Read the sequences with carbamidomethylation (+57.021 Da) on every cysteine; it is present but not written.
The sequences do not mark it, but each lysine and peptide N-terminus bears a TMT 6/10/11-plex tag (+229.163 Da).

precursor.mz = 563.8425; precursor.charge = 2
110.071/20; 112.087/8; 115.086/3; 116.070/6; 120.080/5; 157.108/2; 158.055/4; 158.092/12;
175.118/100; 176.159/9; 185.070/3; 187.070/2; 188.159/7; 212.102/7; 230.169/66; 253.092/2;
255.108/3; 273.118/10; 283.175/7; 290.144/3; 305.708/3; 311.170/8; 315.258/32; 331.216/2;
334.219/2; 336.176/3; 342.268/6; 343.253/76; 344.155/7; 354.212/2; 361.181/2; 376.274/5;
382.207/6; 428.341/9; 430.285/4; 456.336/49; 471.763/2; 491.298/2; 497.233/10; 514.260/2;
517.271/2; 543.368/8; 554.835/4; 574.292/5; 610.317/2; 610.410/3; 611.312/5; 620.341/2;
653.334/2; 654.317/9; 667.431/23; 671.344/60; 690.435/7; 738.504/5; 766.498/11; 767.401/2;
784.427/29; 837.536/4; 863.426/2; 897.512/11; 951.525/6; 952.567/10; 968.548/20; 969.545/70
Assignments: 175.12 = y1, 290.14 = y2, 361.18 = y3, 517.27 = y5, 574.29 = y6, 671.34 = y7, 336.18 = y7 2+, 784.43 = y8, 343.25 = b1, 456.34 = b2, 610.41 = b4, 667.43 = b5, 766.50 = b6, 837.54 = b7, 952.57 = b8, 157.11 = y1-H2O, 158.09 = y1-NH3, 273.12 = y2-NH3, 344.16 = y3-NH3, 653.33 = y7-H2O, 654.32 = y7-NH3, 767.40 = y8-NH3, 315.26 = a1, 428.34 = a2, 738.50 = a6, 554.84 = precursor-H2O 2+, 187.07 = int AD, 212.10 = int PGG, 311.17 = int PGGV, 382.21 = int PGGVA, 497.23 = int PGGVAD, 112.09 = imm. R-NH3, 230.17 = tag ion
Top hit: IIPGGVADR
Conf.: 99%
Elemental formula: C47[13C]4H88N13[15N]O14; Backbone bonds with an ion: 8 of 8; Taxon: Nematostella vectensis; Neutral mass: 1125.670 Da; Stretches of unproven order: none

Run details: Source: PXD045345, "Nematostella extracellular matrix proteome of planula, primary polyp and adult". The analysed material came from Nematostella vectensis. Experimental condition: material: decellularized mesoglea (extracellular matrix). The digestion used trypsin. Analysis was carried out on Q Exactive.